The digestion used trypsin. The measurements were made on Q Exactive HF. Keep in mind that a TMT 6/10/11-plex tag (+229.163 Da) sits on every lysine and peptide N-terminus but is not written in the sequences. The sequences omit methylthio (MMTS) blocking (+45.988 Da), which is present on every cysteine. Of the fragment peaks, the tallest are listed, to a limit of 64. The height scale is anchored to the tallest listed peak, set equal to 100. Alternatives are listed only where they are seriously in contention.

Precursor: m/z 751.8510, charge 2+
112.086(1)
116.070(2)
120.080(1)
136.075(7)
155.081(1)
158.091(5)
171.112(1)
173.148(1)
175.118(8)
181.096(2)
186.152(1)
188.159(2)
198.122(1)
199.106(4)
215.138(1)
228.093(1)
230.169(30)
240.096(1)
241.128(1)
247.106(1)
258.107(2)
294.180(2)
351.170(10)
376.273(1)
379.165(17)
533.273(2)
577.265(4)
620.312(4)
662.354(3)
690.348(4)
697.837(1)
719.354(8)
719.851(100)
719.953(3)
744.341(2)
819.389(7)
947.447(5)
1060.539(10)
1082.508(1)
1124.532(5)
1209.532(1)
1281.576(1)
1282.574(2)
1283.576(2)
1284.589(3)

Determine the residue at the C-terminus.
Arginine (R).

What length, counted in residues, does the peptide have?
Its length is 10 residues.

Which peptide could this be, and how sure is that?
{"CPTLEQYAM[+15.9949]R": 0.99}

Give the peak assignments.
175.118: y1; 1124.532: y9; 379.165: b1; 577.265: b3; 690.348: b4; 819.389: b5; 947.447: b6; 158.091: y1-NH3; 620.312: y5-CH4SO; 1060.539: y9-CH4SO; 351.170: a1; 662.354: a4; 719.851: precursor-CH4SO^2; 112.086: Imm-R-NH3; 136.075: Imm-Y; 230.169: cleaved tag

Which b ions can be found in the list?
b1, b3, b4, b5 and b6.

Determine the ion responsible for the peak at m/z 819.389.
That's b5 at m/z 819.389, in other words the first 5 residues (CPTLE), charge 1+.